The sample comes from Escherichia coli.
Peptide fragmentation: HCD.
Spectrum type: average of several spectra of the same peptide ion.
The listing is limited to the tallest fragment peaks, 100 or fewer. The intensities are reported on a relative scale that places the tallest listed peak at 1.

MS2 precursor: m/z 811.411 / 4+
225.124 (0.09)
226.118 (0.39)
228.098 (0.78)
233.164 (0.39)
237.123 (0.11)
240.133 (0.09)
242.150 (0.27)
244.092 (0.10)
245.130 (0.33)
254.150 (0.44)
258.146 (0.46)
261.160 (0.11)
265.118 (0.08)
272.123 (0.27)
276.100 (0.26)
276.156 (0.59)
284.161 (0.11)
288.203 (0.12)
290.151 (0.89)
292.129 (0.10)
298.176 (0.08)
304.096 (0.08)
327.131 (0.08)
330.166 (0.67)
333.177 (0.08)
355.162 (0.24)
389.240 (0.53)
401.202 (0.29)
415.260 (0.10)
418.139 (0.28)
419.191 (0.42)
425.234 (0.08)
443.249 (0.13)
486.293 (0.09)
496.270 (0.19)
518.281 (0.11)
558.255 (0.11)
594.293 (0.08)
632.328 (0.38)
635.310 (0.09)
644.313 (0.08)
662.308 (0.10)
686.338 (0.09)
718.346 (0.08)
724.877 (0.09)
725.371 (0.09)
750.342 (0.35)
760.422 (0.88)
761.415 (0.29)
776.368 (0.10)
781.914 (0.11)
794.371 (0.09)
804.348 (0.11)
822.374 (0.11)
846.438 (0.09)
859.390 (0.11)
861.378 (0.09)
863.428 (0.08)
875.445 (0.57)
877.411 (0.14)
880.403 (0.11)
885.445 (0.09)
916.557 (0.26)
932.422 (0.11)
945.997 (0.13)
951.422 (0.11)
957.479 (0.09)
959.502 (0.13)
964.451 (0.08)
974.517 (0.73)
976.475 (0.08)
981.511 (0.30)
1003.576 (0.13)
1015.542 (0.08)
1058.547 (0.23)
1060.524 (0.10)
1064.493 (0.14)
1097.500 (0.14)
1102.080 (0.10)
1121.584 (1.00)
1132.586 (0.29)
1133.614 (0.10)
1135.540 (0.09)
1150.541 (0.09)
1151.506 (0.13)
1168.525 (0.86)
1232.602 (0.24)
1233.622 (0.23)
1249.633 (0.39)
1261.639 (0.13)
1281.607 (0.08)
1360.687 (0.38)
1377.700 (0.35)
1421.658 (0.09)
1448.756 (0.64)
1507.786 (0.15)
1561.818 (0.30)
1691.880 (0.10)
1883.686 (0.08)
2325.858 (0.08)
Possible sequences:
  FAAEN(+0.98)KNTYGALASLELAQQFVDKNELEK: 65%
  FAAENKN(+0.98)TYGALASLELAQQFVDKNELEK: 35%
From protein: Ancillary SecYEG translocon subunit (yfgM, P76576) | Protein positions: 78-106
Annotation under the best match: [(1121.584, "y9"), (290.151, "b3"), (760.422, "y6"), (1168.525, "b11"), (974.517, "y8"), (330.166, "internal SLE"), (1448.756, "y12"), (276.156, "y2"), (875.445, "y7"), (389.240, "y3"), (258.146, "y2-H2O"), (254.150, "y6 3+"), (419.191, "b4"), (1249.633, "y10"), (632.328, "y5"), (1360.687, "y11-NH3"), (1377.700, "y11"), (1561.818, "y13"), (981.511, "y17 2+"), (401.202, "internal ASLE"), (761.415, "y6 13C"), (242.150, "internal GAL"), (272.123, "internal AAE"), (1232.602, "y10-NH3"), (1233.622, "b23-NH3 2+"), (877.411, "b8"), (1097.500, "b10"), (1151.506, "b11-NH3"), (945.997, "y16 2+"), (443.249, "internal SLEL"), (237.123, "internal TY-CO"), (518.281, "y4"), (859.390, "b8-H2O"), (292.129, "internal YGA"), (1102.080, "y20 2+"), (662.308, "b6"), (244.092, "internal NE"), (776.368, "b7"), (1421.658, "b14-H2O"), (725.371, "y12 2+ 13C"), (957.479, "y8-NH3"), (1150.541, "b11-H2O"), (724.877, "y12 2+"), (1281.607, "b12"), (644.313, "b6-H2O"), (265.118, "internal TY")]